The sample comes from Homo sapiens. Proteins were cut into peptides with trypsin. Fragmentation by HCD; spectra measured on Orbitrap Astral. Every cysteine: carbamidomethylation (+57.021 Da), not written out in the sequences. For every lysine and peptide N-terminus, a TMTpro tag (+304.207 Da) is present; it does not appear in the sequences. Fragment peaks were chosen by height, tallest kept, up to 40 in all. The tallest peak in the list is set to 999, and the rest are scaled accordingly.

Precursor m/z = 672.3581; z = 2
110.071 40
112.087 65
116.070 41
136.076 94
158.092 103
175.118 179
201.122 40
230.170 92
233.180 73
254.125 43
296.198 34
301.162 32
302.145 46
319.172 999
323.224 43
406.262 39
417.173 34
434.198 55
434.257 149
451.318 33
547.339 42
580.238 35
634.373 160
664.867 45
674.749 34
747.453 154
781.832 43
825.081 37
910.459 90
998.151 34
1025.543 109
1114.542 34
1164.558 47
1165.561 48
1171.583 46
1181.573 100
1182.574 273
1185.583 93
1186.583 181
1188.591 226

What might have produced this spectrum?
ELSLYDGSR
ID confidence: 99%
Runners-up: none close

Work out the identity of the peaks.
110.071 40 none
112.087 65 imm. R-NH3
116.070 41 none
136.076 94 imm. Y
158.092 103 y1-NH3
175.118 179 y1
201.122 40 int LS
230.170 92 none
233.180 73 none
254.125 43 none
296.198 34 none
301.162 32 y3-H2O
302.145 46 y3-NH3
319.172 999 y3
323.224 43 none
406.262 39 a1
417.173 34 y4-NH3
434.198 55 y4
434.257 149 b1
451.318 33 none
547.339 42 b2
580.238 35 y5-NH3
634.373 160 b3
664.867 45 none
674.749 34 none
747.453 154 b4
781.832 43 none
825.081 37 none
910.459 90 y8
998.151 34 none
1025.543 109 b6
1114.542 34 none
1164.558 47 none
1165.561 48 none
1171.583 46 none
1181.573 100 none
1182.574 273 none
1185.583 93 none
1186.583 181 none
1188.591 226 none

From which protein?
von Willebrand factor A domain-containing protein 8 (VWA8, A3KMH1), residues 535 to 543.

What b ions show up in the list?
b1, b2, b3, b4 and b6.

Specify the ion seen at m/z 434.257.
mz=434.257; ion=b1; description=the first residue (E), charge 1+